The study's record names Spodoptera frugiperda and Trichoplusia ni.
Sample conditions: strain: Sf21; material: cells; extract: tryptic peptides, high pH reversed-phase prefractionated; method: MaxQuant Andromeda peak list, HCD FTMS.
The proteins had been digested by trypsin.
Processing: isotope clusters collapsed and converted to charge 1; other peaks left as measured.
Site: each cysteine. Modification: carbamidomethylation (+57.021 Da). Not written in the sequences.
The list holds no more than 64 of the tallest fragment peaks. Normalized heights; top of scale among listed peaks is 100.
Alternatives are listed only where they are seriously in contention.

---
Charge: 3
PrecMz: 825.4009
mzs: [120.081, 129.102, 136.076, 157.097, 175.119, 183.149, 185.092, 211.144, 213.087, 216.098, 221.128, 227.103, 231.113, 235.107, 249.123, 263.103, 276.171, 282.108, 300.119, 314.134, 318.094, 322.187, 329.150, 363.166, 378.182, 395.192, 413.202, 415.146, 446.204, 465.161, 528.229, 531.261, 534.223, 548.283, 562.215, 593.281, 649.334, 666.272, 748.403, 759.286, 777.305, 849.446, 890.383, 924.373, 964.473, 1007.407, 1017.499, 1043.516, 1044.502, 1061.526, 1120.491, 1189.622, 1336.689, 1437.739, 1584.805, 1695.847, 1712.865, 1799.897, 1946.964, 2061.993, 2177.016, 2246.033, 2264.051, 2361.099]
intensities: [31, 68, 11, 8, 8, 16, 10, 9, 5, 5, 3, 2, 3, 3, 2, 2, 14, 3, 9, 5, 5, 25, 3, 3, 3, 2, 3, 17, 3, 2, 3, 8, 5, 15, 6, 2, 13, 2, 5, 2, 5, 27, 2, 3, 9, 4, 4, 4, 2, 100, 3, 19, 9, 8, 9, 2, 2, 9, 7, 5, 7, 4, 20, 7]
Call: LPSDDFSQFTFKPDTVTPEFR
ID confidence: 99%
PTMs: none
Molecular formula: C114H164N26O36
Calculated mass: 2473.1802 Da
Precursor error: +0.3 ppm
Matched intensity: 80%
Observed mass: 2473.181 Da
Explained peaks:
  120.081 immonium F
  157.097 internal PS-CO
  175.119 y1
  183.149 a2
  185.092 internal PS
  211.144 b2
  213.087 internal PD
  216.098 internal SQ
  221.128 internal FT-CO
  227.103 internal PE
  231.113 internal FT-H2O
  235.107 internal FS
  249.123 internal FT
  263.103 internal DF
  276.171 internal FK
  282.108 internal PSD-H2O
  300.119 internal PSD
  314.134 internal PDT
  318.094 internal SDD
  322.187 y2
  363.166 internal FSQ
  395.192 b4-H2O
  413.202 b4
  415.146 internal PSDD
  465.161 internal SDDF
  528.229 b5
  548.283 y4
  562.215 internal PSDDF
  649.334 y5
  748.403 y6
  849.446 y7
  890.383 b8
  964.473 y8
  1043.516 y9-H2O
  1044.502 y9-NH3
  1061.526 y9
  1120.491 b10-H2O
  1189.622 y10
  1336.689 y11
  1437.739 y12
  1584.805 y13
  1695.847 y14-NH3
  1712.865 y14
  1799.897 y15
  1946.964 y16
  2061.993 y17
  2177.016 y18
  2246.033 y19-H2O
  2264.051 y19
  2361.099 y20